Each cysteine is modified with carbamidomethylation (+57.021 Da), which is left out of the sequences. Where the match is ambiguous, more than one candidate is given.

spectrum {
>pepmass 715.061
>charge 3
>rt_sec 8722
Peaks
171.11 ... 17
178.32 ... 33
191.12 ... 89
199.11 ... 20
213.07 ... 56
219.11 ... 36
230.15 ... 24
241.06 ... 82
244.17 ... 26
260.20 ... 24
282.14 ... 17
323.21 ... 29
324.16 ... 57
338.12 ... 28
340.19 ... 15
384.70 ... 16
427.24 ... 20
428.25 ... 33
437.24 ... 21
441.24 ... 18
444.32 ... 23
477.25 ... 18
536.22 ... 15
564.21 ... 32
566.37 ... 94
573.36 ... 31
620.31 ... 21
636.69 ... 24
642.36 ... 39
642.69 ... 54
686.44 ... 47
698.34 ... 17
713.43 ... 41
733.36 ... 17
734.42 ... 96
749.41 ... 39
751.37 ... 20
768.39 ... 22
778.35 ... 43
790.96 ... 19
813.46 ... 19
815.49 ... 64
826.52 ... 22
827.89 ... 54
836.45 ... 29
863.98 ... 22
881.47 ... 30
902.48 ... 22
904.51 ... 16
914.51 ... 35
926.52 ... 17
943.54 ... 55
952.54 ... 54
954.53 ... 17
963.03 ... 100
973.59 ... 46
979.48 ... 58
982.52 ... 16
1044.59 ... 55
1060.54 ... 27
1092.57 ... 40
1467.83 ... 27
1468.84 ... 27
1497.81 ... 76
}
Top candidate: FAPTTKPQDLTQEIEALLK 99%
Modified residues: none; Formula: C97H159N23O31; Calculated monoisotopic mass: 2142.1572 Da; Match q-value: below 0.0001; Measured neutral mass: 2142.161 Da; Stretches of unproven order: F1-A2, P7-L10, A16-L17, L18-K19
Marked peaks: 191.12: a(2), 219.11: b(2), 260.20: y(2), 428.25: internal PTTK, 444.32: y(4), 573.36: y(5), 642.36: y(17)^3, 642.69: y(17)^3 M+1, 686.44: y(6), 749.41: y(13)^2, 813.46: y(14)^2, 815.49: y(7), 863.98: y(15)^2, 914.51: y(16)^2, 926.52: y(8)-NH3, 943.54: y(8), 954.53: y(17)-NH3^2, 963.03: y(17)^2, 1044.59: y(9), 1497.81: y(13)
Looks chimeric with: HLQDLGSLDLIVCGFMSHSSVSTTVR, charge 4, m/z 715.61; its peaks: 751.37: b(7), 836.45: y(8), 979.48: b(9), 1060.54: y(10), 1092.57: b(10)

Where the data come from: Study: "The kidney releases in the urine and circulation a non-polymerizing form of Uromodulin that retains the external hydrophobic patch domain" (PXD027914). Sample conditions: organism: Homo sapiens; method: Orbitrap Fusion Lumos, trypsin digest, EThcD. Proteolytic enzyme: trypsin. The fragmentation method was HCD.